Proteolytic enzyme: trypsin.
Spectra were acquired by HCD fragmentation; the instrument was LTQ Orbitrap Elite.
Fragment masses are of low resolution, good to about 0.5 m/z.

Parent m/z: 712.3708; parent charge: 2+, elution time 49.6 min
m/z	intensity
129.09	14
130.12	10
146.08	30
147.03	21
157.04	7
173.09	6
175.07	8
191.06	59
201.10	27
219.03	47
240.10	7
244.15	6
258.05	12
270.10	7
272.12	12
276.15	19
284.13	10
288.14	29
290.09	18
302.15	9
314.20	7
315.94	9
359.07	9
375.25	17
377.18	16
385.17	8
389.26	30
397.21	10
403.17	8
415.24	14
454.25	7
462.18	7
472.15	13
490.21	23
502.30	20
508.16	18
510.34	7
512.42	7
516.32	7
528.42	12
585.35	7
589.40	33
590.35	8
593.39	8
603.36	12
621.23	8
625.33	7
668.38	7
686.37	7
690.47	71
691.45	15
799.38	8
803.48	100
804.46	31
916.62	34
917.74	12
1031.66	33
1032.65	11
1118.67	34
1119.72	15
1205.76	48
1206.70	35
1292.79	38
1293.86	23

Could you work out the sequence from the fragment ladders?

The neutral mass is 1422.727 Da for the 2+ precursor at m/z 712.3708.

The y ladder begins at 19.018 (water plus a proton) and is read from the C-terminus:
y2 276.15: +257.13 = a gap (could be A + W, or E + K/Q, or R + T, in either order)
y3 389.26: +113.11 = L/I
y4 502.30: +113.04 = L/I
y5 589.40: +87.10 = S
y6 690.47: +101.07 = T
y7 803.48: +113.01 = L/I
y8 916.62: +113.14 = L/I
y9 1031.66: +115.04 = D
y10 1118.67: +87.01 = S
y11 1205.76: +87.09 = S
y12 1292.79: +87.03 = S
Between the last y ion and the whole peptide (MH+): 130.94 = M

Starting from a proton (1.007), the b series reads from the N-terminus:
b2 219.03: +218.02 = a gap (could be A + F, or A + M(+15.99), or C + D, or M + S, in either order)
b(n) 508.16: +289.13 = a gap (could be C + W, in either order)
b(n) 621.23: +113.07 = L/I

Together the steps give MSSSDLLTSLL{257.13}, with each open stretch written as its mass. Read L as L or I.

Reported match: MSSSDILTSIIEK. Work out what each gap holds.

257.13 = EK (calculated 257.138)
Peptide mass: 1422.728 Da (calculated).

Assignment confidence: very high
Ion assignments: y1-H2O (129.09); a2 (191.06); b2-H2O (201.10); b2 (219.03); y2 (276.15); b3-H2O (288.14); b4-H2O (375.25); y3 (389.26); b5-H2O (490.21); y4 (502.30); b5 (508.16); y9++ (516.32); y5 (589.40); y5 M+1 (590.35); y11++ or b6-H2O (603.36); b6 (621.23); y6 (690.47); y6 M+1 (691.45); y7 (803.48); y7 M+1 (804.46); y8 (916.62); y8 M+1 (917.74); y9 (1031.66); y9 M+1 (1032.65); y10 (1118.67); y10 M+1 (1119.72); y11 (1205.76); y11 M+1 (1206.70); y12 (1292.79); y12 M+1 (1293.86)